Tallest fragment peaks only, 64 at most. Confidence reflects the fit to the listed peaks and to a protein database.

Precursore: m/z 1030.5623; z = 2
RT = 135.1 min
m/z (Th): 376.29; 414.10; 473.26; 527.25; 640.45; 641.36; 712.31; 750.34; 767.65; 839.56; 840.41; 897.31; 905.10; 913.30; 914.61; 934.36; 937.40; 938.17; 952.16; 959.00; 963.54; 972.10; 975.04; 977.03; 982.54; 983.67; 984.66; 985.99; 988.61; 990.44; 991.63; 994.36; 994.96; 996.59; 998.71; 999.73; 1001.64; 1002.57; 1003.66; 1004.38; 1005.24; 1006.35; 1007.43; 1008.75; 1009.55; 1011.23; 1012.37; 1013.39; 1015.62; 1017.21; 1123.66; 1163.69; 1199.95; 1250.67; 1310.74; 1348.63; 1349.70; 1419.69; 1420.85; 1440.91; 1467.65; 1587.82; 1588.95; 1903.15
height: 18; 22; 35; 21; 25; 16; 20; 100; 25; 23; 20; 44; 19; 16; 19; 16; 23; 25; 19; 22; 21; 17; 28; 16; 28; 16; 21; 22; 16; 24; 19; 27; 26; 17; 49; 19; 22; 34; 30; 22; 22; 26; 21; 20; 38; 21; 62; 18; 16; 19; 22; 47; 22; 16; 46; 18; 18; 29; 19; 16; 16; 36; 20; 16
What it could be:
* [TMT6plex]-LEYDFPEK[Acetyl]FFPK[TMT6plex] [high, 99%]
Formula: C96[13C]8H148N16[15N]2O25 | Backbone bonds with an ion: 8 of 11 | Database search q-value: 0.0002 | Neutral mass: 2059.110 Da | Stretches of unproven order: L1-D4
Fragment ions:
376.29: y1
473.26: y2
750.34: b4
767.65: y4
897.31: b5
937.40: y5
994.36: b6
1123.66: b7
1163.69: y7
1310.74: y8
1440.91: b9
1587.82: b10

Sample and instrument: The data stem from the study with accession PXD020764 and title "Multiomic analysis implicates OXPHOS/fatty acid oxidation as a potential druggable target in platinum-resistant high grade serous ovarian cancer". The specimen is from Homo sapiens. Cell lysates digested, acetyl-lysine peptides enriched with an antibody, TMT-10plex labelled with a pooled bridge channel, analysed by LC-MS/MS on an Orbitrap Fusion. The sample: material: cells; health: high grade serous ovarian cancer; extract: acetyl-lysine peptide enrichment (acetylome); multiplexed conditions: cell line pairs (platinum-sensitive and resistant), carboplatin 8 h, 24 h or vehicle, plus bridge channel. Digestion was done with trypsin. Spectra from Orbitrap Fusion, fragmentation method CID. Fragment tolerance: 0.5 m/z.